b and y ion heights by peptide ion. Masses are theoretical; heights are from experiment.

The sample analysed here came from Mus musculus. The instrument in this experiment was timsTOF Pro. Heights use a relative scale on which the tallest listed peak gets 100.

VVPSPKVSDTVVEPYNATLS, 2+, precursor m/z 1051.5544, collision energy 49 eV
320.182	56	y3
505.262	74	y5
707.445	54	b7
765.378	100	y7
794.477	48	b8
894.420	36	y8
993.489	26	y9
1010.552	54	b10

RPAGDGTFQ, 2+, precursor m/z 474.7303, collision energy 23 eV
325.198	26	b3
395.193	27	y3
497.247	27	b5
554.268	31	b6
655.316	100	b7
695.299	15	y7
792.352	13	y8
802.384	73	b8

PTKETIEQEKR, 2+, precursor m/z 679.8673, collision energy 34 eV
303.214	42	y2
327.203	43	b3
432.257	29	y3
456.245	61	b4
557.293	43	b5
560.315	39	y4
670.377	37	b6
689.358	100	y5
799.420	20	b7
802.442	44	y6
903.489	63	y7
927.478	7	b8
1032.532	81	y8
1056.521	35	b9

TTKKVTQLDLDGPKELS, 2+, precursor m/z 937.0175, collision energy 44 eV
331.198	49	b3
459.293	56	b4
476.271	75	y4
558.361	70	b5
573.324	61	y5
630.346	100	y6
659.409	46	b6
745.373	49	y7
787.467	52	b7
858.457	25	y8
900.551	70	b8
973.484	71	y9
1015.578	80	b9
1086.568	32	y10

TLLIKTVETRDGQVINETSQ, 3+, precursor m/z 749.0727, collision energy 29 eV
328.223	26	b3
335.156	44	y3
441.307	41	b4
464.199	13	y4
578.242	34	y5
664.383	41	b12^2
674.329	14	y12^2
691.326	22	y6
728.412	38	b13^2
777.946	44	b14^2
790.394	29	y7
834.488	78	b15^2
891.510	42	b16^2
898.561	11	b8
902.955	17	y16^2
956.031	100	b17^2
1006.555	37	b18^2
1016.039	30	y18^2
1050.071	11	b19^2

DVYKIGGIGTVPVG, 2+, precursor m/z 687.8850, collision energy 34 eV
378.166	39	b3
619.345	66	b5
676.366	15	b6
733.388	75	b7
846.472	56	b8
1004.541	93	b10
1103.609	100	b11

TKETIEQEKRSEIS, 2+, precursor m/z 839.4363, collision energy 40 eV
359.193	59	b3
435.209	21	y4
460.240	50	b4
573.324	29	b5
591.310	29	y5
702.367	38	b6
719.405	100	y6
830.425	47	b7
848.447	53	y7
959.468	53	b8
976.506	45	y8
1087.563	35	b9

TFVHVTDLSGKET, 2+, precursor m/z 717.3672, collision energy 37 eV
348.192	5	b3
377.203	36	y3
434.225	29	y4
485.251	100	b4
521.257	55	y5
584.319	65	b5
634.341	33	y6
685.367	20	b6
749.368	32	y7
800.394	28	b7
850.415	70	y8
913.478	28	b8
949.484	39	y9
1000.510	30	b9
1057.531	20	b10
1086.543	45	y10

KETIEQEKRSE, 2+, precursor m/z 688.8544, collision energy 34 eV
359.193	48	b3
391.194	49	y3
472.277	71	b4
519.289	56	y4
601.319	61	b5
648.331	40	y5
729.378	29	b6
776.390	84	y6
858.420	38	b7
905.432	100	y7
986.515	25	b8
1018.516	68	y8

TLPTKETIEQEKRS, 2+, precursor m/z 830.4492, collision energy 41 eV
312.192	35	b3
390.246	62	y3
413.239	32	b4
519.289	49	y4
647.347	55	y5
670.377	45	b6
771.425	33	b7
776.390	61	y6
884.509	39	b8
889.474	51	y7
990.521	100	y8
1013.551	29	b9

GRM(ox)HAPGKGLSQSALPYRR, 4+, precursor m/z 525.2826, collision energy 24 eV
426.219	83	b8^2
569.261	67	b5
595.836	9	y10^2
624.346	84	y11^2
697.852	57	b14^2
716.905	76	y13^2
765.431	100	y14^2
862.489	53	y7

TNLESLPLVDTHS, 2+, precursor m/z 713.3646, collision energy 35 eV
329.182	41	b3
458.225	59	b4
459.183	84	y4
545.257	95	b5
558.252	32	y5
658.341	35	b6
768.389	100	y7
881.473	8	y8
968.505	52	y9
1097.547	44	y10

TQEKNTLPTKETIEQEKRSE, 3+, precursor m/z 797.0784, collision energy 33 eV
359.156	55	b3
391.194	49	y3
487.251	21	b4
519.289	32	y4
560.286	99	y9^2
601.294	37	b5
648.331	47	y5
702.342	35	b6
742.901	15	b13^2
776.390	34	y6
787.905	25	y13^2
807.423	55	b14^2
815.426	43	b7
844.447	53	y14^2
894.971	85	y15^2
905.432	46	y7
935.973	53	b16^2
951.992	53	y16^2
1016.039	42	y17^2
1018.516	8	y8
1080.561	100	y18^2

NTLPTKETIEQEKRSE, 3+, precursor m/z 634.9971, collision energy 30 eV
329.182	5	b3
388.698	34	y6^2
391.194	25	y3
443.237	27	b8^2
453.220	34	y7^2
519.289	34	y4
527.282	33	b5
560.286	19	y9^2
564.301	36	b10^2
624.807	30	y10^2
648.331	33	y5
688.854	39	y11^2
739.378	24	y12^2
776.390	22	y6
784.420	17	b7
787.905	100	y13^2
834.949	22	b14^2
844.447	28	y14^2
885.468	22	b8
894.971	29	y15^2
905.432	19	y7
998.552	13	b9
1018.516	21	y8